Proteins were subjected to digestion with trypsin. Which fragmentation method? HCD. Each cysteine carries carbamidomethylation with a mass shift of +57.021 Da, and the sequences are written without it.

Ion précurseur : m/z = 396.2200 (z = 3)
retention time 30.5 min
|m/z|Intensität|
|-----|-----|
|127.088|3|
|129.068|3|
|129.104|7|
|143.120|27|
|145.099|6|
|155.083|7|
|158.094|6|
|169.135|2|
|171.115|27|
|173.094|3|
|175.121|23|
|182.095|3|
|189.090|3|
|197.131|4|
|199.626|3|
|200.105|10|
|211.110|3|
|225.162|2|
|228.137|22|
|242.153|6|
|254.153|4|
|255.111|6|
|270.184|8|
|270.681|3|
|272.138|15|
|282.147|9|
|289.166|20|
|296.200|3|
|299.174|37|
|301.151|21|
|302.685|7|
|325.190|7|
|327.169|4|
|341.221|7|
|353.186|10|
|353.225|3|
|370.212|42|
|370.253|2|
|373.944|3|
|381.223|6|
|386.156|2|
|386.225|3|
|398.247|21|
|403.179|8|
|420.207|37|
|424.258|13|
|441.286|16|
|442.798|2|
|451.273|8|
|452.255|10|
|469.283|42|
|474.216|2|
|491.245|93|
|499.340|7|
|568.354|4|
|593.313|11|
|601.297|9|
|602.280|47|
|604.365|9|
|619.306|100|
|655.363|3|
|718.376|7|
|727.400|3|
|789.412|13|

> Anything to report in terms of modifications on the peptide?
No, none to report.

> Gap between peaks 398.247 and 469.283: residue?
For a gap of 71.036, the match is alanine (A), with residue mass 71.037.

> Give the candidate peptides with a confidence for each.
VAVQAVQAMNR (near certain, 99%)

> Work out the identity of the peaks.
143.120 -> a2; 158.094 -> y1-NH3; 171.115 -> b2; 175.121 -> y1; 200.105 -> int(QA); 228.137 -> int(VQ); 270.184 -> b3; 272.138 -> y2-NH3; 289.166 -> y2; 299.174 -> int(AVQ); 370.212 -> int(AVQA); 398.247 -> b4; 403.179 -> y3-NH3; 420.207 -> y3; 441.286 -> a5; 451.273 -> b5-H2O; 452.255 -> b5-NH3; 469.283 -> b5; 474.216 -> y4-NH3; 491.245 -> y4; 568.354 -> b6; 602.280 -> y5-NH3; 619.306 -> y5; 718.376 -> y6; 789.412 -> y7